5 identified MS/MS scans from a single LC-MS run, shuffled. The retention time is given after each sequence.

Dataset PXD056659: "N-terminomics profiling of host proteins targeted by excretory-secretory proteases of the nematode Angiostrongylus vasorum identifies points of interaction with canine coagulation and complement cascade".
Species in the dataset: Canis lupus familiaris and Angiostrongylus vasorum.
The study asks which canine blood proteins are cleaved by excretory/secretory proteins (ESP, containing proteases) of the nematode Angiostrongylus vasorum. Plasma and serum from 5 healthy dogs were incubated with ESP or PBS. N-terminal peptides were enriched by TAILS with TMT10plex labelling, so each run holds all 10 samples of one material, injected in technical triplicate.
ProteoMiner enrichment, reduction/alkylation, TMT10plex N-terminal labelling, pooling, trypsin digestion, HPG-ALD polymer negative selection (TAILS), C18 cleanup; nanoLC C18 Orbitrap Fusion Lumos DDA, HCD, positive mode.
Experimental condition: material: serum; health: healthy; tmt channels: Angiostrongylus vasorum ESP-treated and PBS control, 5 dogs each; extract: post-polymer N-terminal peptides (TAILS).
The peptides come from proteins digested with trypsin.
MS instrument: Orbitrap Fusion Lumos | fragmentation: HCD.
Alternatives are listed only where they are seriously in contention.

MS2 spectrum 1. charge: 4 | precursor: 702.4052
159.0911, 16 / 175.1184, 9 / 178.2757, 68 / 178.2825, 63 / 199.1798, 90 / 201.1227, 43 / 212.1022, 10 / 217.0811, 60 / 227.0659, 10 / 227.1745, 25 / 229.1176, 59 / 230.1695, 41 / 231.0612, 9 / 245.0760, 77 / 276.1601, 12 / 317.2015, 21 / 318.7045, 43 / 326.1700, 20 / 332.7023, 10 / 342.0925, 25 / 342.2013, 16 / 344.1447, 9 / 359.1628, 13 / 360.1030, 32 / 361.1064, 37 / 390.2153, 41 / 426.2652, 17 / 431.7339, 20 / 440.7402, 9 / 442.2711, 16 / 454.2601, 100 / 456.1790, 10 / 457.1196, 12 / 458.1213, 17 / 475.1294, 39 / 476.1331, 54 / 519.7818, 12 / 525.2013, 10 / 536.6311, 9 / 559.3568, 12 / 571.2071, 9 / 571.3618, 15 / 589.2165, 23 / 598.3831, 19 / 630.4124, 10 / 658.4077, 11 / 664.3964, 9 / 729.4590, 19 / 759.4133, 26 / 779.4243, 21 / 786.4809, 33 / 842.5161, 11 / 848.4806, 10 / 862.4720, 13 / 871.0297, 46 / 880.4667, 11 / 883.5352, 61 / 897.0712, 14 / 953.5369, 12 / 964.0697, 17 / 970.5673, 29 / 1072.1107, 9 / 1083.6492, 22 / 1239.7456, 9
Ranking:
* (tmt)-SHPLDTWGSK(tmt)GVLSPGGLASLLR, very strong, 99%
Annotation:
159.0911, 16 [imm. W] / 175.1184, 9 [y1] / 178.2757, 68 [?] / 178.2825, 63 [?] / 199.1798, 90 [?] / 201.1227, 43 [?] / 212.1022, 10 [int. PGG] / 217.0811, 60 [?] / 227.0659, 10 [?] / 227.1745, 25 [?] / 229.1176, 59 [?] / 230.1695, 41 [whole tag] / 231.0612, 9 [?] / 245.0760, 77 [?] / 276.1601, 12 [b3²⁺] / 317.2015, 21 [b1] / 318.7045, 43 [?] / 326.1700, 20 [int. PLD] / 332.7023, 10 [b4²⁺] / 342.0925, 25 [?] / 342.2013, 16 [?] / 344.1447, 9 [?] / 359.1628, 13 [?] / 360.1030, 32 [?] / 361.1064, 37 [?] / 390.2153, 41 [b5²⁺] / 426.2652, 17 [a2] / 431.7339, 20 [b6-H2O²⁺] / 440.7402, 9 [b6²⁺] / 442.2711, 16 [y9²⁺] / 454.2601, 100 [b2] / 456.1790, 10 [?] / 457.1196, 12 [?] / 458.1213, 17 [?] / 475.1294, 39 [?] / 476.1331, 54 [?] / 519.7818, 12 [?] / 525.2013, 10 [?] / 536.6311, 9 [?] / 559.3568, 12 [y5] / 571.2071, 9 [?] / 571.3618, 15 [?] / 589.2165, 23 [?] / 598.3831, 19 [?] / 630.4124, 10 [?] / 658.4077, 11 [?] / 664.3964, 9 [b4] / 729.4590, 19 [y7] / 759.4133, 26 [?] / 779.4243, 21 [b5] / 786.4809, 33 [y8] / 842.5161, 11 [y15²⁺] / 848.4806, 10 [?] / 862.4720, 13 [b12²⁺] / 871.0297, 46 [y16²⁺] / 880.4667, 11 [b6] / 883.5352, 61 [y9] / 897.0712, 14 [?] / 953.5369, 12 [y10-NH3] / 964.0697, 17 [y17²⁺] / 970.5673, 29 [y10] / 1072.1107, 9 [y19²⁺] / 1083.6492, 22 [y11] / 1239.7456, 9 [y13]
tR = 106.4 min

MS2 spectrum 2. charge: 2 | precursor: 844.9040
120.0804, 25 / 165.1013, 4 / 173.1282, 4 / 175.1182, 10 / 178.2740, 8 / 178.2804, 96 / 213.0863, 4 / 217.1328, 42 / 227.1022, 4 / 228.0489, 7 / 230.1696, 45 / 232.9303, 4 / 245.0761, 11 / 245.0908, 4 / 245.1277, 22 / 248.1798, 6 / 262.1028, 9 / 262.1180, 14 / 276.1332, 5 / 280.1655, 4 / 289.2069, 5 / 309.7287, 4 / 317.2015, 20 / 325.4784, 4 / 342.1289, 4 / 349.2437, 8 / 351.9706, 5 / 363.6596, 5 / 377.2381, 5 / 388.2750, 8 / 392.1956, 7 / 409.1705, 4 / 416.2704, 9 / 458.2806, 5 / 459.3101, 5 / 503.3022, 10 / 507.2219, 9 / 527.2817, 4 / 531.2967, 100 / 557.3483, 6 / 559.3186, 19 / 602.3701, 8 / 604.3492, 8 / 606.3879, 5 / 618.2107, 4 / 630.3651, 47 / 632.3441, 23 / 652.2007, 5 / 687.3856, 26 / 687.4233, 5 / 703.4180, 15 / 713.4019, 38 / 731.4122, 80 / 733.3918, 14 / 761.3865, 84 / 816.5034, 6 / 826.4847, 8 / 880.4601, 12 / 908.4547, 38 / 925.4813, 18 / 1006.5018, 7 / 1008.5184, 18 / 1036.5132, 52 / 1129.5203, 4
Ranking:
* (tmt)-TTAEEFQPFFNE, very strong, 99%
Annotation:
120.0804, 25 [imm. F] / 165.1013, 4 [?] / 173.1282, 4 [?] / 175.1182, 10 [?] / 178.2740, 8 [?] / 178.2804, 96 [?] / 213.0863, 4 [?] / 217.1328, 42 [?] / 227.1022, 4 [?] / 228.0489, 7 [?] / 230.1696, 45 [whole tag] / 232.9303, 4 [?] / 245.0761, 11 [y2-NH3] / 245.0908, 4 [?] / 245.1277, 22 [?] / 248.1798, 6 [?] / 262.1028, 9 [y2] / 262.1180, 14 [?] / 276.1332, 5 [?] / 280.1655, 4 [?] / 289.2069, 5 [?] / 309.7287, 4 [?] / 317.2015, 20 [?] / 325.4784, 4 [?] / 342.1289, 4 [?] / 349.2437, 8 [?] / 351.9706, 5 [?] / 363.6596, 5 [?] / 377.2381, 5 [?] / 388.2750, 8 [?] / 392.1956, 7 [int. PFF] / 409.1705, 4 [y3] / 416.2704, 9 [?] / 458.2806, 5 [?] / 459.3101, 5 [?] / 503.3022, 10 [b3] / 507.2219, 9 [?] / 527.2817, 4 [?] / 531.2967, 100 [?] / 557.3483, 6 [?] / 559.3186, 19 [?] / 602.3701, 8 [?] / 604.3492, 8 [a4] / 606.3879, 5 [?] / 618.2107, 4 [?] / 630.3651, 47 [?] / 632.3441, 23 [b4] / 652.2007, 5 [?] / 687.3856, 26 [?] / 687.4233, 5 [?] / 703.4180, 15 [?] / 713.4019, 38 [?] / 731.4122, 80 [?] / 733.3918, 14 [a5] / 761.3865, 84 [b5] / 816.5034, 6 [?] / 826.4847, 8 [?] / 880.4601, 12 [a6] / 908.4547, 38 [b6] / 925.4813, 18 [?] / 1006.5018, 7 [?] / 1008.5184, 18 [a7] / 1036.5132, 52 [b7] / 1129.5203, 4 [?]
tR = 98.6 min

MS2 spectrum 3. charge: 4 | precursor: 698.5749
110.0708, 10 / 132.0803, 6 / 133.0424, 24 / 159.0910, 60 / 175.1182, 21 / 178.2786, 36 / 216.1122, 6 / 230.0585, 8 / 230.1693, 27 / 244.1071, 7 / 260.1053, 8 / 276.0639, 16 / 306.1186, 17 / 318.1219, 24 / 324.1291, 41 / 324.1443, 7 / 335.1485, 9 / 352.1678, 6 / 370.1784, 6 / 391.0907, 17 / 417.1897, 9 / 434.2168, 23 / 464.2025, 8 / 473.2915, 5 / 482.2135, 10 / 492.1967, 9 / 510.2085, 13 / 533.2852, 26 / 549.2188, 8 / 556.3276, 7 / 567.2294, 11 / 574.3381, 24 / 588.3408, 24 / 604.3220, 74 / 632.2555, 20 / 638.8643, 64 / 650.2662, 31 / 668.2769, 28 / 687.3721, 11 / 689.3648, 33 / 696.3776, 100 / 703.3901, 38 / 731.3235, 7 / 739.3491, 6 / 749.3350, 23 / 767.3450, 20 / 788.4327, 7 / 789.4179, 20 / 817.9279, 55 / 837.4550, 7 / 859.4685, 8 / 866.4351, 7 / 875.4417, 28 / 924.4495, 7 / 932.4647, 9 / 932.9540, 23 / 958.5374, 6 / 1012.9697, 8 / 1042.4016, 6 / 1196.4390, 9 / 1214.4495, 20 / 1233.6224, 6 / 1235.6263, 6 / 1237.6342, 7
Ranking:
* EGHWGTVC(cam)DDGWDTK(tmt)DVAVVC(cam)R, very strong, 99%
Annotation:
110.0708, 10 [imm. H] / 132.0803, 6 [?] / 133.0424, 24 [imm. C(cam)] / 159.0910, 60 [imm. W] / 175.1182, 21 [y1] / 178.2786, 36 [?] / 216.1122, 6 [int. WG-CO] / 230.0585, 8 [?] / 230.1693, 27 [whole tag] / 244.1071, 7 [int. WG] / 260.1053, 8 [int. VC(cam)] / 276.0639, 16 [int. C(cam)D] / 306.1186, 17 [b3-H2O] / 318.1219, 24 [y2-NH3] / 324.1291, 41 [b3] / 324.1443, 7 [int. HW] / 335.1485, 9 [y2] / 352.1678, 6 [?] / 370.1784, 6 [?] / 391.0907, 17 [int. C(cam)DD] / 417.1897, 9 [y3-NH3] / 434.2168, 23 [y3] / 464.2025, 8 [?] / 473.2915, 5 [int. K(tmt)D] / 482.2135, 10 [a4] / 492.1967, 9 [b4-H2O] / 510.2085, 13 [b4] / 533.2852, 26 [y4] / 549.2188, 8 [b5-H2O] / 556.3276, 7 [int. DTK(tmt)-H2O] / 567.2294, 11 [b5] / 574.3381, 24 [int. DTK(tmt)] / 588.3408, 24 [y8²⁺] / 604.3220, 74 [y5] / 632.2555, 20 [?] / 638.8643, 64 [y9²⁺] / 650.2662, 31 [b6-H2O] / 668.2769, 28 [b6] / 687.3721, 11 [y10-H2O²⁺] / 689.3648, 33 [int. DTK(tmt)D] / 696.3776, 100 [y10²⁺] / 703.3901, 38 [y6] / 731.3235, 7 [?] / 739.3491, 6 [a7] / 749.3350, 23 [b7-H2O] / 767.3450, 20 [b7] / 788.4327, 7 [?] / 789.4179, 20 [y11²⁺] / 817.9279, 55 [y12²⁺] / 837.4550, 7 [?] / 859.4685, 8 [?] / 866.4351, 7 [y13-H2O²⁺] / 875.4417, 28 [y13²⁺] / 924.4495, 7 [y14-NH3²⁺] / 932.4647, 9 [?] / 932.9540, 23 [y14²⁺] / 958.5374, 6 [?] / 1012.9697, 8 [y15²⁺] / 1042.4016, 6 [b9] / 1196.4390, 9 [b11-H2O] / 1214.4495, 20 [b11] / 1233.6224, 6 [?] / 1235.6263, 6 [?] / 1237.6342, 7 [?]
tR = 71.7 min

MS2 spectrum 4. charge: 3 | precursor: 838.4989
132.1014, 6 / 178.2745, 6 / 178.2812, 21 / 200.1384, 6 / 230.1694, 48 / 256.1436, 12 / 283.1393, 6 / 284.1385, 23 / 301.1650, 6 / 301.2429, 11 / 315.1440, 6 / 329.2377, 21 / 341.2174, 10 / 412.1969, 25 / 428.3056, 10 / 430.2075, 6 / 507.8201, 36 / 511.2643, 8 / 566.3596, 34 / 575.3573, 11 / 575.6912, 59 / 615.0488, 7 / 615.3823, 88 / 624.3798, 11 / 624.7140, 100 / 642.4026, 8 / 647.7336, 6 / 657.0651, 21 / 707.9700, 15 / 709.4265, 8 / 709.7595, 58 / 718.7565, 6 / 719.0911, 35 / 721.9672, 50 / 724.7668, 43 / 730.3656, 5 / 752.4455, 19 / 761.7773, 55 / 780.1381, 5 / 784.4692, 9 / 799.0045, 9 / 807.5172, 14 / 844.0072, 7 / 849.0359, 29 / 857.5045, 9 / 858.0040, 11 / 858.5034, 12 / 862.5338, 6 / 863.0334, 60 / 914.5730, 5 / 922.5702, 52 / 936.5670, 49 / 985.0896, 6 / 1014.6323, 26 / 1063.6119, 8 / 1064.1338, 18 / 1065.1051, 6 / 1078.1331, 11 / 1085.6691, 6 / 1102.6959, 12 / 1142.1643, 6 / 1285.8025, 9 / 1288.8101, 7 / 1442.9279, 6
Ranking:
* (tmt)-VVGGK(tmt)DAK(tmt)PGQFPWQVL, very strong, 99%
Annotation:
132.1014, 6 [y1] / 178.2745, 6 [?] / 178.2812, 21 [?] / 200.1384, 6 [?] / 230.1694, 48 [whole tag] / 256.1436, 12 [?] / 283.1393, 6 [int. PGQ] / 284.1385, 23 [?] / 301.1650, 6 [?] / 301.2429, 11 [a1] / 315.1440, 6 [?] / 329.2377, 21 [b1] / 341.2174, 10 [y3-H2O] / 412.1969, 25 [int. PWQ] / 428.3056, 10 [b2] / 430.2075, 6 [int. PGQF] / 507.8201, 36 [b6²⁺] / 511.2643, 8 [int. PWQV] / 566.3596, 34 [?] / 575.3573, 11 [?] / 575.6912, 59 [?] / 615.0488, 7 [?] / 615.3823, 88 [?] / 624.3798, 11 [?] / 624.7140, 100 [?] / 642.4026, 8 [?] / 647.7336, 6 [?] / 657.0651, 21 [?] / 707.9700, 15 [?] / 709.4265, 8 [?] / 709.7595, 58 [?] / 718.7565, 6 [?] / 719.0911, 35 [?] / 721.9672, 50 [b8²⁺] / 724.7668, 43 [?] / 730.3656, 5 [?] / 752.4455, 19 [?] / 761.7773, 55 [?] / 780.1381, 5 [?] / 784.4692, 9 [?] / 799.0045, 9 [b10²⁺] / 807.5172, 14 [?] / 844.0072, 7 [?] / 849.0359, 29 [?] / 857.5045, 9 [?] / 858.0040, 11 [?] / 858.5034, 12 [?] / 862.5338, 6 [?] / 863.0334, 60 [b11²⁺] / 914.5730, 5 [?] / 922.5702, 52 [?] / 936.5670, 49 [b12²⁺] / 985.0896, 6 [b13²⁺] / 1014.6323, 26 [b6] / 1063.6119, 8 [?] / 1064.1338, 18 [?] / 1065.1051, 6 [?] / 1078.1331, 11 [b14²⁺] / 1085.6691, 6 [b7] / 1102.6959, 12 [?] / 1142.1643, 6 [b15²⁺] / 1285.8025, 9 [?] / 1288.8101, 7 [?] / 1442.9279, 6 [b8]
tR = 103.4 min

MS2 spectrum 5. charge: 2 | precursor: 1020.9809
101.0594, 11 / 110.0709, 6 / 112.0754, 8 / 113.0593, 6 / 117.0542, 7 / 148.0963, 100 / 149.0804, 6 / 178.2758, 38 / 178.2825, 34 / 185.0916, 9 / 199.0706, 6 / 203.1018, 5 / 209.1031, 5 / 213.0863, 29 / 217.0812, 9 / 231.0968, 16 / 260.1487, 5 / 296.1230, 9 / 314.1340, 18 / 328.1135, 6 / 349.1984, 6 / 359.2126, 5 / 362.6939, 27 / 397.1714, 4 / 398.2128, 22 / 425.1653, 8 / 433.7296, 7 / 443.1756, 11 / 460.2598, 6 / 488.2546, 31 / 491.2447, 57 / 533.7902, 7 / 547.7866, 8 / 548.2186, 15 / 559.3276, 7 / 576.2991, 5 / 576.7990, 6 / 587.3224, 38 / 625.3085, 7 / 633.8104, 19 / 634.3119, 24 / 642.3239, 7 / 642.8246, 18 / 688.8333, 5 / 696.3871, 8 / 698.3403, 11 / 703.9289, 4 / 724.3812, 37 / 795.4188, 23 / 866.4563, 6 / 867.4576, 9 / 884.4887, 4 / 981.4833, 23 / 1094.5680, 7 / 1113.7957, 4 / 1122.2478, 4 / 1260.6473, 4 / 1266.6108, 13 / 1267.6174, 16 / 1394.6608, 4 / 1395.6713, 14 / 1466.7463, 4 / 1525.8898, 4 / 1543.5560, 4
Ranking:
* (tmt)-EEVHAADLGDQVPDTES, very strong, 99%
Annotation:
101.0594, 11 [?] / 110.0709, 6 [imm. H] / 112.0754, 8 [?] / 113.0593, 6 [?] / 117.0542, 7 [?] / 148.0963, 100 [?] / 149.0804, 6 [?] / 178.2758, 38 [?] / 178.2825, 34 [?] / 185.0916, 9 [?] / 199.0706, 6 [?] / 203.1018, 5 [?] / 209.1031, 5 [?] / 213.0863, 29 [?] / 217.0812, 9 [y2-H2O] / 231.0968, 16 [?] / 260.1487, 5 [?] / 296.1230, 9 [int. PDT-H2O] / 314.1340, 18 [int. PDT] / 328.1135, 6 [?] / 349.1984, 6 [?] / 359.2126, 5 [b1] / 362.6939, 27 [?] / 397.1714, 4 [?] / 398.2128, 22 [?] / 425.1653, 8 [?] / 433.7296, 7 [?] / 443.1756, 11 [int. PDTE] / 460.2598, 6 [a2] / 488.2546, 31 [b2] / 491.2447, 57 [?] / 533.7902, 7 [?] / 547.7866, 8 [b8²⁺] / 548.2186, 15 [y5] / 559.3276, 7 [a3] / 576.2991, 5 [b9²⁺] / 576.7990, 6 [b9²⁺ 13C] / 587.3224, 38 [b3] / 625.3085, 7 [?] / 633.8104, 19 [b10²⁺] / 634.3119, 24 [b10²⁺ 13C] / 642.3239, 7 [?] / 642.8246, 18 [?] / 688.8333, 5 [b11-H2O²⁺] / 696.3871, 8 [a4] / 698.3403, 11 [?] / 703.9289, 4 [?] / 724.3812, 37 [b4] / 795.4188, 23 [b5] / 866.4563, 6 [b6] / 867.4576, 9 [?] / 884.4887, 4 [?] / 981.4833, 23 [b7] / 1094.5680, 7 [b8] / 1113.7957, 4 [?] / 1122.2478, 4 [?] / 1260.6473, 4 [?] / 1266.6108, 13 [b10] / 1267.6174, 16 [b10 13C] / 1394.6608, 4 [b11] / 1395.6713, 14 [?] / 1466.7463, 4 [?] / 1525.8898, 4 [?] / 1543.5560, 4 [?]
tR = 56.9 min